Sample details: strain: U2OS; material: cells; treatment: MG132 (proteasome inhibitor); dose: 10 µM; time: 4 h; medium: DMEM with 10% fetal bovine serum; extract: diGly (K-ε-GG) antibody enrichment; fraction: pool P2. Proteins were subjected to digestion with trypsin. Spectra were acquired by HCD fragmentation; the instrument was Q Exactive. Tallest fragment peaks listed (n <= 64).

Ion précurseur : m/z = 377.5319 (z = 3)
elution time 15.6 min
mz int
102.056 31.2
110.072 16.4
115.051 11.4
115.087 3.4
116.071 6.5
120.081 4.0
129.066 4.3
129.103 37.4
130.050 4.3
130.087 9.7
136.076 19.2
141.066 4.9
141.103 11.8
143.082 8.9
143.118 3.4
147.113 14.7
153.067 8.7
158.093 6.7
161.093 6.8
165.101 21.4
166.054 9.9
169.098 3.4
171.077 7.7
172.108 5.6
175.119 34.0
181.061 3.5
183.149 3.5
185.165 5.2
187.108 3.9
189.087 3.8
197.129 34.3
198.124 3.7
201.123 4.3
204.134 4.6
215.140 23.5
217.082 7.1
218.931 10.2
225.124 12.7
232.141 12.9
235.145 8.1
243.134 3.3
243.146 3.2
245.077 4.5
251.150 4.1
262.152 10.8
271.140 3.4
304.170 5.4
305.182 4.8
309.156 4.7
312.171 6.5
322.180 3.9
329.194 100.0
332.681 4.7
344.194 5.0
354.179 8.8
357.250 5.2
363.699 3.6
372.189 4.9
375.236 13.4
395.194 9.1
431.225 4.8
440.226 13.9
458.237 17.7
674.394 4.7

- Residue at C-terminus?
  Arginine, written R.

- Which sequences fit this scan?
  ELSTK[+114.0429]EPGR - confident

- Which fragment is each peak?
  - a1+, 102.056
- y1-NH3+, 158.093
- ST-CO internal, 161.093
- y3++, 165.101
- ST-H2O internal, 171.077
- y1+, 175.119
- ST internal, 189.087
- LS internal, 201.123
- a2+, 215.140
- b2-H2O+, 225.124
- y2+, 232.141
- b2+, 243.134
- y3-NH3+, 312.171
- y3+, 329.194
- TK[+114.0429] internal, 344.194
- K[+114.0429]E-H2O internal, 354.179
- K[+114.0429]E internal, 372.189
- STK[+114.0429] internal, 431.225
- y4-H2O+, 440.226
- y4+, 458.237

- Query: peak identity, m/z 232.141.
  m/z 232.141, ion y2+, the last 2 residues (GR), charge 1+.

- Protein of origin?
  Ataxin-2-like protein (ATXN2L, Q8WWM7), residues 508 to 516.

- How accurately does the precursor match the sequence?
  Theoretical m/z 377.5315; mass error +1.0 ppm.

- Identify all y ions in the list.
  y1, y2, y3 and y4.